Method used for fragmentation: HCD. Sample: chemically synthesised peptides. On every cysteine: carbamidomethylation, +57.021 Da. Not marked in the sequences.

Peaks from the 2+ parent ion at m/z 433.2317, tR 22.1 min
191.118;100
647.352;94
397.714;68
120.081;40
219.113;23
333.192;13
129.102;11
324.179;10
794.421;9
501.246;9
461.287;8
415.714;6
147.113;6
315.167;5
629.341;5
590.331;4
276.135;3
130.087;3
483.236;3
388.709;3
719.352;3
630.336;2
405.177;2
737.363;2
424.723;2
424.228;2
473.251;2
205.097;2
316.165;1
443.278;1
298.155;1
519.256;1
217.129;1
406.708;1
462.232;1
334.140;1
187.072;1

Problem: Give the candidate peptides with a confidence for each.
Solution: AFGEKWK (confidence 0.99)

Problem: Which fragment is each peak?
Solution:
147.113	y1
333.192	y2
461.287	y3
590.331	y4
647.352	y5
324.179	y5++
794.421	y6
397.714	y6++
219.113	b2
276.135	b3
405.177	b4
719.352	b6
129.102	y1-H2O
130.087	y1-NH3
316.165	y2-NH3
443.278	y3-H2O
629.341	y5-H2O
388.709	y6-H2O++
191.118	a2
424.228	parent-H2O++
424.723	parent-NH3++
187.072	int. GE
205.097	int. FG
315.167	int. GEK
334.140	int. FGE
462.232	int. FGEK
501.246	int. GEKW
120.081	imm(F)

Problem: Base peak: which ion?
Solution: The ion at m/z 191.118 is a2, corresponding to the first 2 residues (AF), charge 1+, minus CO.

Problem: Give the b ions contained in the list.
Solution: b2, b3, b4 and b6.

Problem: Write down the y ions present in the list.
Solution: y1, y2, y3, y4, y5 and y6.

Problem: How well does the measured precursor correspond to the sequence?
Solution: The m/z should be 433.2320 in theory, so the error is -0.6 ppm.